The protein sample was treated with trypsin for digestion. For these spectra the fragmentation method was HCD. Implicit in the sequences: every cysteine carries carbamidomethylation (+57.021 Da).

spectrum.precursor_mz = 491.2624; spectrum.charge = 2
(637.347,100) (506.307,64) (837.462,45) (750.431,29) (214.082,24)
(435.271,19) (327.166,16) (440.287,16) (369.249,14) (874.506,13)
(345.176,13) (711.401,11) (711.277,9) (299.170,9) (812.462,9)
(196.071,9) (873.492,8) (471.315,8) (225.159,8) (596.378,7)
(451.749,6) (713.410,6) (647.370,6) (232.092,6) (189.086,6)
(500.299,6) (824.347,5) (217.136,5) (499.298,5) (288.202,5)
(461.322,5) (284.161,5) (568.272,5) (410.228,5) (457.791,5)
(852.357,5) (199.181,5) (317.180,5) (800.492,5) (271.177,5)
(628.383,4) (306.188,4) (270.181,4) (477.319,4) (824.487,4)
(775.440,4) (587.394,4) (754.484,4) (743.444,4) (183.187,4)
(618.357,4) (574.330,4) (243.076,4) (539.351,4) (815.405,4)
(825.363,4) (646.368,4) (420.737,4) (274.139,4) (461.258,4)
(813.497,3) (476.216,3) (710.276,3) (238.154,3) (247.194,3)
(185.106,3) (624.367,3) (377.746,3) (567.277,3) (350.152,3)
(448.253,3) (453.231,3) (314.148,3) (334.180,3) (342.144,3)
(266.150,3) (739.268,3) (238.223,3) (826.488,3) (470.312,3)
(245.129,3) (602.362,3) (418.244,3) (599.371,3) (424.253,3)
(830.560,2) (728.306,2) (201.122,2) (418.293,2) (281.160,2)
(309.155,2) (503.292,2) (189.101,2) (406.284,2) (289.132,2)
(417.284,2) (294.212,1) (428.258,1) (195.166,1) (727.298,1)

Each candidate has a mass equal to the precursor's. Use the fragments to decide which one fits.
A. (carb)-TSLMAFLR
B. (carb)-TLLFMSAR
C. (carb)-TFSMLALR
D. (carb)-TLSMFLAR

Answer: A

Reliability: high
Fragment matches:
| m/z | ion |
|---|---|
| 201.122 | internal SL |
| 214.082 | b2-H2O |
| 217.136 | internal LM-CO |
| 232.092 | b2 |
| 245.129 | internal LM |
| 271.177 | y2-NH3 |
| 288.202 | y2 |
| 317.180 | a3 |
| 327.166 | b3-H2O |
| 345.176 | b3 |
| 350.152 | internal MAF |
| 410.228 | y7-H2O++ |
| 418.244 | y3-NH3 |
| 435.271 | y3 |
| 476.216 | b4 |
| 506.307 | y4 |
| 637.347 | y5 |
| 750.431 | y6 |
| 837.462 | y7 |